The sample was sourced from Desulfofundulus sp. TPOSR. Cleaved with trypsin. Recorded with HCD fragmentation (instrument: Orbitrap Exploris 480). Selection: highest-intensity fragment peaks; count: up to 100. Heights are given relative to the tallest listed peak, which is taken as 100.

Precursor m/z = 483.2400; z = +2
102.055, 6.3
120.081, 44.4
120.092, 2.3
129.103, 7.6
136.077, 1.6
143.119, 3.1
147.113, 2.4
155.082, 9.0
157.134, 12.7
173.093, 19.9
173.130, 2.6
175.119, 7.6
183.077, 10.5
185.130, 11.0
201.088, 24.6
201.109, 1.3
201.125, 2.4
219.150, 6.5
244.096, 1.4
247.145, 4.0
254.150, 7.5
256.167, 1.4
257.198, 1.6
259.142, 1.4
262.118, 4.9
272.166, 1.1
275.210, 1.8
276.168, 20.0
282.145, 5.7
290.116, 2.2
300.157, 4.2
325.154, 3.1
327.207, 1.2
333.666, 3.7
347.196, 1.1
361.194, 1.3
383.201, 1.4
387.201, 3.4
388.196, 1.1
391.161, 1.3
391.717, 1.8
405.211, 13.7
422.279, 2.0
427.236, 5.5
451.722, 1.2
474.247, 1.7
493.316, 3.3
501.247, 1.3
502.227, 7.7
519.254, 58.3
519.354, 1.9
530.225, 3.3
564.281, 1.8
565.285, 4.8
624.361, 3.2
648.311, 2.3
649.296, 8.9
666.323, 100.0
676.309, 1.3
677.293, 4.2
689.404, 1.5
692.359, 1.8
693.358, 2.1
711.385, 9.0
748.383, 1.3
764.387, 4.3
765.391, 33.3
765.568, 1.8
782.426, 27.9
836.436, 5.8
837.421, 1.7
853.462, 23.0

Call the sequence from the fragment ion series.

Precursor m/z 483.2400 at 2+ works out to 964.465 Da neutral mass.

Reading from the C-terminal end, the y series starts at water plus a proton (19.018):
y1 175.119: +156.101 = R
y2 276.168: +101.049 = T
y3 405.211: +129.043 = E
y4 519.254: +114.043 = N
y5 666.323: +147.069 = F
y6 765.391: +99.068 = V
y7 836.436: +71.045 = A
Intact peptide (MH+) less the final y ion: 129.04 = E

b ladder (N-terminus first), start = proton (1.007):
b2 201.088: +200.081 = a gap that fits A + E, or C + P (order open)
b3 300.157: +99.069 = V

EAVFNETR, calculated mass 964.461 Da, is the peptide that was matched.

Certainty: firm, 99%
Assigned peaks: a1 at 102.055, imm(F) at 120.081, a2 at 173.093, y1 at 175.119, b2-H2O at 183.077, b2 at 201.088, int(VF-CO) at 219.150, int(NE) at 244.096, int(VF) at 247.145, y2-NH3 at 259.142, int(FN) at 262.118, y2 at 276.168, b3-H2O at 282.145, b3 at 300.157, y5-NH3++ at 325.154, y5++ at 333.666, y6++ at 383.201, y3-H2O at 387.201, int(FNE) at 391.161, y3 at 405.211, y4-H2O at 501.247, y4-NH3 at 502.227, y4 at 519.254, y5-H2O at 648.311, y5-NH3 at 649.296, y5 at 666.323, y6 at 765.391, y7 at 836.436
Further peaks fit a co-eluting peptide: IAASMAFKK, 2+, precursor 483.78. Ions: y1 at 147.113, b2 at 185.130, b3 at 256.167, y2 at 275.210, y3 at 422.279, y4 at 493.316, y5 at 624.361, y6 at 711.385, y7 at 782.426, y8 at 853.462